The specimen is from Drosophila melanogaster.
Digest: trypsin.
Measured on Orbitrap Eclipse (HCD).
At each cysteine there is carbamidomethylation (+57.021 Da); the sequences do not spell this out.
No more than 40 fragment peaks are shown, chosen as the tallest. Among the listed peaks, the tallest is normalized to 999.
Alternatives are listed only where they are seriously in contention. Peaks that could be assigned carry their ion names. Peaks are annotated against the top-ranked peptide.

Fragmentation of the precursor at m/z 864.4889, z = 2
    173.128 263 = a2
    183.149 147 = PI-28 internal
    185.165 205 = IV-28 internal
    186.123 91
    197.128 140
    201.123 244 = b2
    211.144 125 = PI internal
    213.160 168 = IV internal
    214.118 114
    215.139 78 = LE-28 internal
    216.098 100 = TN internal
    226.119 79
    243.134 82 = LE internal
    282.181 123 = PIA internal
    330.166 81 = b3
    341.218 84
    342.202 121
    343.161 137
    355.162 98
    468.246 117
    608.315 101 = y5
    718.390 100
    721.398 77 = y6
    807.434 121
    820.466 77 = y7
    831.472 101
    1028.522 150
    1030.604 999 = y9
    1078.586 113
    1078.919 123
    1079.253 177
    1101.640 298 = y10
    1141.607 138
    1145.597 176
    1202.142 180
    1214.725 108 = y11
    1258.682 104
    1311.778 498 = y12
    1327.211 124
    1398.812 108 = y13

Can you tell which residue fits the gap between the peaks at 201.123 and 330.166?
Gap: 129.043 | Match: glutamate (E) | Residue mass: 129.043

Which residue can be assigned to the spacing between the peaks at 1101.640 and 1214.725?
The spacing comes out at 113.085. That corresponds to leucine or isoleucine (L/I), residue mass 113.084.

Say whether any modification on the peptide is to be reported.
No, none.

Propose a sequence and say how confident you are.
SLESPIAPIVIFATNR (confident)

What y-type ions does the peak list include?
y5, y6, y7, y9, y10, y11, y12 and y13.